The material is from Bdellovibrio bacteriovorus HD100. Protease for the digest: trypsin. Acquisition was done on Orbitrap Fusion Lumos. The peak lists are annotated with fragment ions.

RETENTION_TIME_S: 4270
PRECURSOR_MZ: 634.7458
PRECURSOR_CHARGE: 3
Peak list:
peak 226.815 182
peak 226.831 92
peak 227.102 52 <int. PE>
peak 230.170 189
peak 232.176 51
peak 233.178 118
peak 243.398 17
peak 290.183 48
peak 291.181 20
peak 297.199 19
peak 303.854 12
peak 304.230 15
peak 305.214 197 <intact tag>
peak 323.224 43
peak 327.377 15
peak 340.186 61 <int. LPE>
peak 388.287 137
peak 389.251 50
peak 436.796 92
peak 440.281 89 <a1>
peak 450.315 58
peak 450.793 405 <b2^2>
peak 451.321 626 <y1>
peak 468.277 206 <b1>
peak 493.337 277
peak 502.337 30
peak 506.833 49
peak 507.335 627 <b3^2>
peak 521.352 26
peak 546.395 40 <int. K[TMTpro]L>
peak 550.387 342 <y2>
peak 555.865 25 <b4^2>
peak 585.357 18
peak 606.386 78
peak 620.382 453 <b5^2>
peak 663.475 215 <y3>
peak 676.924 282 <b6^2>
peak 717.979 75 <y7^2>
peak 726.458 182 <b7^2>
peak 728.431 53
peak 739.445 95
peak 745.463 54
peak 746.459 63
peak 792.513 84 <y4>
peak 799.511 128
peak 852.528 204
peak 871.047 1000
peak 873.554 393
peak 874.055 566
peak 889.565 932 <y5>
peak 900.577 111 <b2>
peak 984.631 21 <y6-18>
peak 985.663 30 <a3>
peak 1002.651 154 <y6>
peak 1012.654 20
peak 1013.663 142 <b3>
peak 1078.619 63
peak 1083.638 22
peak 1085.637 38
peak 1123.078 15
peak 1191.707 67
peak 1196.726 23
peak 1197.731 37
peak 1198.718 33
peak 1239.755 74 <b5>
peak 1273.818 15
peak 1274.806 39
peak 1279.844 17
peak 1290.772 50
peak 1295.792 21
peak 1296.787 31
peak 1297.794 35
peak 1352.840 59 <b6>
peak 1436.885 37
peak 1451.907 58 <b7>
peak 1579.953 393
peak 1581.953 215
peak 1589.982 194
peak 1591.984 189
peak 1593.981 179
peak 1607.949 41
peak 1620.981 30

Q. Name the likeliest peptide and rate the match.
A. [TMTpro]-YK[TMTpro]LPEIVK[TMTpro]
Probability correct: 99%
Alternative assignments: none close

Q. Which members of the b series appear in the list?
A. b1, b2, b3, b4, b5, b6 and b7.

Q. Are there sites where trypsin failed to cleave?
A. No cut occurred after K2, so the count is 1.

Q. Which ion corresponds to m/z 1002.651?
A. m/z 1002.651 is assigned as y6, that is, the last 6 residues (LPEIVK), charge 1+.